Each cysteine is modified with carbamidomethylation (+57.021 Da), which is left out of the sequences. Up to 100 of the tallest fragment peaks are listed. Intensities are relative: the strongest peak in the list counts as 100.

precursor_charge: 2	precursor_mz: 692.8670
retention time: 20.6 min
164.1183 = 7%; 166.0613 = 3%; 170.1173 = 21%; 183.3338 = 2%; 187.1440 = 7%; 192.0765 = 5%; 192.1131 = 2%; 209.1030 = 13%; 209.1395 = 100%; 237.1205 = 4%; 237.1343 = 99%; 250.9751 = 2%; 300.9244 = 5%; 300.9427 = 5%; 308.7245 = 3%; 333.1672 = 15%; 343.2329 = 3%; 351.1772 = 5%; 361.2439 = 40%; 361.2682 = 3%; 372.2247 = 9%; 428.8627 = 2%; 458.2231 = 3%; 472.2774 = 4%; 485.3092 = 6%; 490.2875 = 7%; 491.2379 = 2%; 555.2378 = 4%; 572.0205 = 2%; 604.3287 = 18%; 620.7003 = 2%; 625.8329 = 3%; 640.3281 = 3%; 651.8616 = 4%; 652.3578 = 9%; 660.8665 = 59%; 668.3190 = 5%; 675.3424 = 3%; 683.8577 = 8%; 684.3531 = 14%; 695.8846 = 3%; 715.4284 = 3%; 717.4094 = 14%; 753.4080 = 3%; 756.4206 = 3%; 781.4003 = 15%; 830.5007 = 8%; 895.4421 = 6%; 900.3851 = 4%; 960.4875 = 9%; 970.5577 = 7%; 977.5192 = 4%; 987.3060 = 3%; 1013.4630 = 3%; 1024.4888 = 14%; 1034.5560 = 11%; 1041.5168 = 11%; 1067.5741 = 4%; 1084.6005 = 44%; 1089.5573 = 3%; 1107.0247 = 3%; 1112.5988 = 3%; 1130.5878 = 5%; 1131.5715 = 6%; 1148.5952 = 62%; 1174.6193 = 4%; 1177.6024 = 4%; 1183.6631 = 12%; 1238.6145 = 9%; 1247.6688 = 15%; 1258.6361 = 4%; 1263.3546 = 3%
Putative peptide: HVNGM[+15.9949]LLNEK[+86.0368]K (80%); else HVNGM[+15.9949]LLNEKK[+86.0368] (10%)
Fragment assignments, assuming the first: 209.1395 = a2, 237.1343 = b2, 1148.5952 = y9, 660.8665 = p-CH4SO(2+), 1084.6005 = y9-CH4SO, 361.2439 = y2, 604.3287 = y4, 1247.6688 = y10, 781.4003 = b7, 333.1672 = b3-H2O, 1024.4888 = b9, 717.4094 = y5, 684.3531 = p-NH3(2+), 1183.6631 = y10-CH4SO, 1034.5560 = y8, 1238.6145 = b10, 960.4875 = b9-CH4SO, 830.5007 = y6, 683.8577 = p-H2O(2+), 490.2875 = y3, 970.5577 = y8-CH4SO, 895.4421 = b8, 1131.5715 = y9-NH3, 668.3190 = b6, 1130.5878 = y9-H2O, 351.1772 = b3, 555.2378 = b5, 1174.6193 = b10-CH4SO, 472.2774 = y3-H2O, 753.4080 = a7, 343.2329 = y2-H2O, 458.2231 = internal-NEK[+86.0368], 491.2379 = b5-CH4SO

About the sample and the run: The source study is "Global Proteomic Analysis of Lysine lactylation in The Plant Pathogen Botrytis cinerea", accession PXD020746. Experimental condition: organism: Botrytis cinerea; strain: B05.10; material: mycelium; genotype: wild type; medium: YEPD; extract: anti-lactyllysine enriched tryptic peptides. The protease here was trypsin. Fragmentation by HCD; spectra measured on Q Exactive HF.